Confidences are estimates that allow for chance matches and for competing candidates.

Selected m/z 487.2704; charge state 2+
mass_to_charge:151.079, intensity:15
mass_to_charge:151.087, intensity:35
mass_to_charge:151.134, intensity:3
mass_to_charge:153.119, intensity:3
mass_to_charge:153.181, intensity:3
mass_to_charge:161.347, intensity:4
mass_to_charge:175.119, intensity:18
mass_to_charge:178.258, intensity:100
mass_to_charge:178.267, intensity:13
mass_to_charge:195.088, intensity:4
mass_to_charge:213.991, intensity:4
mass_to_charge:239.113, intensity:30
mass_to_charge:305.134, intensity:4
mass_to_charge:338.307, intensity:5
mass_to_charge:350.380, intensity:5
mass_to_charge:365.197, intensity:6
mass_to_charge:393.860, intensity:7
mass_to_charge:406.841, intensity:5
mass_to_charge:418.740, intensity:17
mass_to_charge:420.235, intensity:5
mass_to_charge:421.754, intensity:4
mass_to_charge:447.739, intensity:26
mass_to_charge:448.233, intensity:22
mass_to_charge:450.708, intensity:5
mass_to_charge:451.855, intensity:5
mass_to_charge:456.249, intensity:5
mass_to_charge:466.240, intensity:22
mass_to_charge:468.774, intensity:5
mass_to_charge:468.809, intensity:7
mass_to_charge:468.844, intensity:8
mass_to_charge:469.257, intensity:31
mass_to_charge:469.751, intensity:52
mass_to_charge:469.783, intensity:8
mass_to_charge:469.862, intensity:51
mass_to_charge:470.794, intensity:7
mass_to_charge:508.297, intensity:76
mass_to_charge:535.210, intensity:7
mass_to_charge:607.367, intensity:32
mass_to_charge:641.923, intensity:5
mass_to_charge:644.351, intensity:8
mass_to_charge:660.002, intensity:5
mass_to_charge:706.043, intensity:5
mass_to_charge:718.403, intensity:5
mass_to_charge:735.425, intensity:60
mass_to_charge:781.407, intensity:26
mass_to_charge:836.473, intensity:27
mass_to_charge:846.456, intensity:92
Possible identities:
1) HTQVPVHR - 0.99
Chemical formula: C42H68N16O11; Error: +0.9 ppm; Matched intensity: 39%; From protein: Sorting nexin-18 (SNX18, Q96RF0); Taxon: Homo sapiens; Stretches of unproven order: P5-H7
Identified fragments: 175.12: y1; 508.30: y4; 607.37: y5; 735.43: y6; 836.47: y7; 418.74: y7^2; 239.11: b2; 466.24: b4; 718.40: y6-17; 448.23: b4-18; 644.35: b6-18; 781.41: b7-18

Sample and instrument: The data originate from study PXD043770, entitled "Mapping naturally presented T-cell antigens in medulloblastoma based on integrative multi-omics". The sample was obtained from Homo sapiens. Sample details: material: brain tumor tissue; clinical group: medulloblastoma; extract: HLA class I immunoprecipitation (W6/32). Enzyme field: none; sample not digested. Tandem mass spectra were obtained on Orbitrap Fusion Lumos by means of CID fragmentation.